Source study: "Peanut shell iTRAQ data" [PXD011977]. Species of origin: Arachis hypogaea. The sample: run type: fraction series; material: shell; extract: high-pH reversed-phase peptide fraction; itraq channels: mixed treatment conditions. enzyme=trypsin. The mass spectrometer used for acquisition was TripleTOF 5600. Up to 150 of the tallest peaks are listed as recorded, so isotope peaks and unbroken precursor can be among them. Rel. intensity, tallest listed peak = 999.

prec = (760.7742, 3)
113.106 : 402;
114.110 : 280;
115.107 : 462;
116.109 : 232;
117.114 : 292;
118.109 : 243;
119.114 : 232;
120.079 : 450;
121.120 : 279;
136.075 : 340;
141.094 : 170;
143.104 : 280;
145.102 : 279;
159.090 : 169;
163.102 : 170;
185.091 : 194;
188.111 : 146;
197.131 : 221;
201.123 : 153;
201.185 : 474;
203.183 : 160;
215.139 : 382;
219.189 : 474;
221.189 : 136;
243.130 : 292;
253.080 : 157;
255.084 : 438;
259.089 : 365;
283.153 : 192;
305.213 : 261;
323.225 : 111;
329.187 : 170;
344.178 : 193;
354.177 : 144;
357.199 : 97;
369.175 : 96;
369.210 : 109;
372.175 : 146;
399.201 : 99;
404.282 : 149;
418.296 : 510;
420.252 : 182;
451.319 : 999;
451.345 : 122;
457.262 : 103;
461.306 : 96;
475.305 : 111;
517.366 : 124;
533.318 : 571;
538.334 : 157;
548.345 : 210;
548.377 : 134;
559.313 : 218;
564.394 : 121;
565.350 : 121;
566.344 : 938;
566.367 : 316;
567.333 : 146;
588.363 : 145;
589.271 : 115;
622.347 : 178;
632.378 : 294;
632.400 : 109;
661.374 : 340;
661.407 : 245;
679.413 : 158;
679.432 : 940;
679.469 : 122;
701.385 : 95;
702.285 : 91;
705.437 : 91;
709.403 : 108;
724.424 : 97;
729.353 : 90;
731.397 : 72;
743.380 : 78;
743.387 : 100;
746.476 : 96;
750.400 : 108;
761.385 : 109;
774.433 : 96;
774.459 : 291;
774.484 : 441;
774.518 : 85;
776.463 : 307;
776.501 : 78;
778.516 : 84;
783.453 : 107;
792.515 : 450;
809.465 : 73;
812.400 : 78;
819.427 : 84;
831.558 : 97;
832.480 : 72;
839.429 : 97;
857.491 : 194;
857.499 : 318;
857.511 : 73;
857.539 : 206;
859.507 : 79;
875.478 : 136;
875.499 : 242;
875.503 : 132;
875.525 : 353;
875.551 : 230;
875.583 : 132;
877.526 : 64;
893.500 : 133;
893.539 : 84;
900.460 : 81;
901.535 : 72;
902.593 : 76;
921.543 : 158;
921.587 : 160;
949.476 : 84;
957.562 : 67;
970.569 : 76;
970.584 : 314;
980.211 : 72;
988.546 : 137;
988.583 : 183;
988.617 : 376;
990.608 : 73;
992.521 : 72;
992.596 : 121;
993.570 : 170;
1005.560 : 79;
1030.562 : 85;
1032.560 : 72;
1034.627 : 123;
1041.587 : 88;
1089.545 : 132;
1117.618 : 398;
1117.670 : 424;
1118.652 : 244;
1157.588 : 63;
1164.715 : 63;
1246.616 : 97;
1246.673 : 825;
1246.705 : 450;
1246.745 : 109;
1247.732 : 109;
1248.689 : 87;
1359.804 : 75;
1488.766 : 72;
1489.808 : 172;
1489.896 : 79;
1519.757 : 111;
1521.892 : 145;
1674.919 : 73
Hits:
1. (itraq8)-IDQITLEELEILDK(itraq8) [99%]
Modifications: an iTRAQ 8-plex tag on the N-terminus and an iTRAQ 8-plex tag on K14; Calculated monoisotopic mass: 2279.3086 Da; Precursor mass error: -3.4 ppm; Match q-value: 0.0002; Residues the ladder does not order: none
Fragment matches: 451.319: y1 +K(itraq8), 566.344: y2 +D, 679.432: y3 +L, 792.515: y4 +I, 921.543: y5 +E, 1034.627: y6 +L, 418.296: b1 +(itraq8)-I, 533.318: b2 +D, 661.374: b3 +Q, 774.459: b4 +I, 875.503: b5 +T, 988.583: b6 +L, 1117.618: b7 +E, 1246.673: b8 +E, 1488.766: b10 +LE, 548.345: y2-H2O, 661.407: y3-H2O, 774.484: y4-H2O, 1489.808: y10-NH3, 857.499: b5-H2O, 970.584: b6-H2O, 344.178: internal-TLE, 372.175: internal-LEE, 457.262: internal-ITLE, 113.106: reporter ion, 114.110: reporter ion, 115.107: reporter ion, 116.109: reporter ion, 117.114: reporter ion, 118.109: reporter ion, 119.114: reporter ion, 121.120: reporter ion